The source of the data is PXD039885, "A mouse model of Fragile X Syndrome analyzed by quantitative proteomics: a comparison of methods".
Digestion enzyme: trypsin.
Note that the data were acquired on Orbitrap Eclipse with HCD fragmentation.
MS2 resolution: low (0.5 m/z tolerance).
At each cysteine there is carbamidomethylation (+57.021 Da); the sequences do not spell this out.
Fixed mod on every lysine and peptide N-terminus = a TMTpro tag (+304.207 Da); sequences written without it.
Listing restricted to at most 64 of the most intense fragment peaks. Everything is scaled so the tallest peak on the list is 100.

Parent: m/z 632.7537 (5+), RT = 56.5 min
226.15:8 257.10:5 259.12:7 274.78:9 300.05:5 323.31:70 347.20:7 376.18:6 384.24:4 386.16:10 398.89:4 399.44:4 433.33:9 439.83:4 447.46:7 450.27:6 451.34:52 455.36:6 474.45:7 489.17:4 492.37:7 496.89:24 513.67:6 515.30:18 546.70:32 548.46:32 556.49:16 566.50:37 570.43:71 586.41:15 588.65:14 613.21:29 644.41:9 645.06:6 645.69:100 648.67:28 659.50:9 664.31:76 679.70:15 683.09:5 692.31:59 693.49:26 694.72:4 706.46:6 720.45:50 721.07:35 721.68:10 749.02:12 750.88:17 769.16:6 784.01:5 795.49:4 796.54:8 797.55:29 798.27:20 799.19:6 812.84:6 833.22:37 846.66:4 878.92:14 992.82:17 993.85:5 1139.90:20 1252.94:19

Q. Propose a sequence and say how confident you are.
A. ALASAAGHLDDLPGALSALSDLHAHK
Est. probability: 99%

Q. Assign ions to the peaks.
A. 226.15 (y1++); 376.18 (b1+); 398.89 (y4++); 433.33 (y1-H2O+); 451.34 (y1+); 455.36 (y5++); 489.17 (b2+); 492.37 (b8++); 556.49 (y7++); 570.43 (y2-H2O+); 613.21 (y8++); 648.67 (y9++); 659.50 (y3+); 664.31 (b11++); 692.31 (y10++); 720.45 (b12++); 769.16 (b13++); 784.01 (y12++); 796.54 (y4+); 797.55 (b14++); 833.22 (b15++); 846.66 (b7+)

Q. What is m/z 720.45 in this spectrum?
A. The ion b12++ gives the peak at m/z 720.45; it corresponds to the first 12 residues (ALASAAGHLDDL), charge 2+.

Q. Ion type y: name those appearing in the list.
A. y1, y3, y4, y5, y7, y8, y9, y10 and y12.

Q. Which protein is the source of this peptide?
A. Hemoglobin subunit alpha (Hba, P01942), residues 66 to 91 (other genes whose proteins hold it: 1).

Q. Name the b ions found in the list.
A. b1, b2, b7, b8, b11, b12, b13, b14 and b15.